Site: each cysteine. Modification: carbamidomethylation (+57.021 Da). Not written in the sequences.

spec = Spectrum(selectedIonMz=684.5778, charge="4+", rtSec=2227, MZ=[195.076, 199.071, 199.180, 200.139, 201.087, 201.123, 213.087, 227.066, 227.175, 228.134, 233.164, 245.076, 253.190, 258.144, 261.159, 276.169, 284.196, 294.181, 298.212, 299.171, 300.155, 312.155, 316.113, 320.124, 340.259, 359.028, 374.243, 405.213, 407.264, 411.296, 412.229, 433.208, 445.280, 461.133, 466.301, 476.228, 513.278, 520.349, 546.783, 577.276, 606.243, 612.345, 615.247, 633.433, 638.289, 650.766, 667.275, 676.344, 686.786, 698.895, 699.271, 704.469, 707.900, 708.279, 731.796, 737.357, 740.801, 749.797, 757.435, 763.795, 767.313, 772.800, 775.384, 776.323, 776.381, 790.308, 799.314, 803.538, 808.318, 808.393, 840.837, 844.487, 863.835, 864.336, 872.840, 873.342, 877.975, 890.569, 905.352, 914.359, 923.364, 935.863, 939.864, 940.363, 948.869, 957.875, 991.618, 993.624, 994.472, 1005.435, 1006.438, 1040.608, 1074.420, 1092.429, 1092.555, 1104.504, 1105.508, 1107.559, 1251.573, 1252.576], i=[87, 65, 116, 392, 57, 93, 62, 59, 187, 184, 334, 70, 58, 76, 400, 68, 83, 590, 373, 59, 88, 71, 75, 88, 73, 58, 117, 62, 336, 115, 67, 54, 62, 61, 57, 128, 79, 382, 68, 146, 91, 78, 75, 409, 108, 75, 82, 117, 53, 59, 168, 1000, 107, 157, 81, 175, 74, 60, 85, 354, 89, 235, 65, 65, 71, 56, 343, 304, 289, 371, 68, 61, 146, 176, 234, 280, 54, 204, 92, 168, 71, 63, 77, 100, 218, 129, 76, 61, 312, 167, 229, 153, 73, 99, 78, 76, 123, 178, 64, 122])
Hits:
  EDSM(ox)ETHFVHADEAETSVALLLFK - high
Residues whose order the peaks leave open: E1-D2, S3-V9, F23-K24
Fragment assignments: y6 704.469; y2 294.181; y5 633.433; LF internal 261.159; y4 520.349; ALL internal 298.212; b13-H2O++ 763.795; b14-H2O++ 799.314; y3 407.264; LF-CO internal 233.164; y7 803.538; b14++ 808.318; b15++ isotope 873.342; b13++ 772.800; b15++ 872.840; y8 890.569; LL internal 227.175; b15-H2O++ isotope 864.336; b12-H2O++ 699.271; b16-H2O++ 914.359; b12++ 708.279; b15-H2O++ 863.835; b17-H2O++ 957.875; LLF internal 374.243; LL-CO internal 199.180; ALLL internal 411.296; b9 1092.429; b10-H2O++ 606.243; VAL internal 284.196; y9 991.618; SVA internal 258.144; b11++ 650.766; b10++ 615.247; ADE internal 316.113; b9-H2O 1074.420; LLL internal 340.259; b16++ 923.364; b2 245.076; y2-H2O 276.169; b4-H2O 461.133; b2-H2O 227.066; EA internal 201.087

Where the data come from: Conditions of this sample: organism: SEM1b microbial consortium (Ruminiclostridium thermocellum, Coprothermobacter proteolyticus, Methanothermobacter thermautotrophicus and others); material: cells from culture; medium: spruce cellulose medium; time: 18 h. Protein cleavage by trypsin. MS instrument: Q Exactive | fragmentation: HCD.